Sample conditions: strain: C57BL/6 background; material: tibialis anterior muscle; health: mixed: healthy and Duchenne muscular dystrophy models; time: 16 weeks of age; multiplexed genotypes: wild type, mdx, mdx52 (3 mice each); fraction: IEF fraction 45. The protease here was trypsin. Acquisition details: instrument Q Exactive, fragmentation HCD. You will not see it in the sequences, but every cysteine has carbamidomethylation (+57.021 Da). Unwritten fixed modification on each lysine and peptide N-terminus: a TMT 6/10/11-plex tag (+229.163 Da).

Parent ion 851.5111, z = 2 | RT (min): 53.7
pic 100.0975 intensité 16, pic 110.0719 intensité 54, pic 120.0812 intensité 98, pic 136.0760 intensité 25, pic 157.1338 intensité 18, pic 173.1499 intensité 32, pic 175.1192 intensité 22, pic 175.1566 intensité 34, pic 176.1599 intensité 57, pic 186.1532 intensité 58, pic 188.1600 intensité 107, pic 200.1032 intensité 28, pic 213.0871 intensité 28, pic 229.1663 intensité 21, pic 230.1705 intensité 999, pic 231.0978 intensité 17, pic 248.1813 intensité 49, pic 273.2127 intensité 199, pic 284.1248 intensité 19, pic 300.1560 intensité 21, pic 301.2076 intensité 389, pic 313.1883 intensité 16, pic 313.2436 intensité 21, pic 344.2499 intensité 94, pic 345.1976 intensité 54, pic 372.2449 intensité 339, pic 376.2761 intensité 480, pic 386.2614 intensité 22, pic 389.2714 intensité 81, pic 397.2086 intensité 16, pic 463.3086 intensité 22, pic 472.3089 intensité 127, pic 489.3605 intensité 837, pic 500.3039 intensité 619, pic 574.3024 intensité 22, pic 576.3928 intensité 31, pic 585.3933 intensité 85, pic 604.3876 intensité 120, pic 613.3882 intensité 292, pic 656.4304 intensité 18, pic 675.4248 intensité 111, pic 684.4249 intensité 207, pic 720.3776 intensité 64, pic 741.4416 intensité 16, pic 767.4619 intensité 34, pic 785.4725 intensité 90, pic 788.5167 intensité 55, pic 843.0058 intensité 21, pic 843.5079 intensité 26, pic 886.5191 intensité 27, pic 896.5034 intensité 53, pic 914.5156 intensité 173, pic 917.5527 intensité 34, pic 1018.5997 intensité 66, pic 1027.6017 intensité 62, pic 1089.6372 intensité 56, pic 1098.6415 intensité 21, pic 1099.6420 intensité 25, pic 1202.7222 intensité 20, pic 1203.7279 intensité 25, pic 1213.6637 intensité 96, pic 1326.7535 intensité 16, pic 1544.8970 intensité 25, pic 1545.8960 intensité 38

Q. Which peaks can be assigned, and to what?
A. y1 +K (376.2761); y2 +I (489.3605); y3 +D (604.3876); y4 +A (675.4248); y5 +I (788.5167); y6 +E (917.5527); y7 +T (1018.5997); y8 +A (1089.6372); y9 +L (1202.7222); b1 +A (301.2076); b2 +A (372.2449); b3 +Q (500.3039); b4 +L (613.3882); b5 +A (684.4249); b6 +T (785.4725); b7 +E (914.5156); b8 +I (1027.6017); b9 +A (1098.6415); b10 +D (1213.6637); b11 +I (1326.7535); b6-H2O (767.4619); b7-H2O (896.5034); a1 (273.2127); a2 (344.2499); a3 (472.3089); a4 (585.3933); a5 (656.4304); a7 (886.5191); p-NH3++ (843.0058); internal-AQ (200.1032); internal-TE-H2O (213.0871); internal-TE (231.0978); internal-IAD (300.1560); internal-AQL (313.1883); intact tag (230.1705); p-NH3++ M+1 (843.5079); b9 M+1 (1099.6420); y9 M+1 (1203.7279)

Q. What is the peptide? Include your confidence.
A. AAQLATEIADIK
Posterior probability: 99%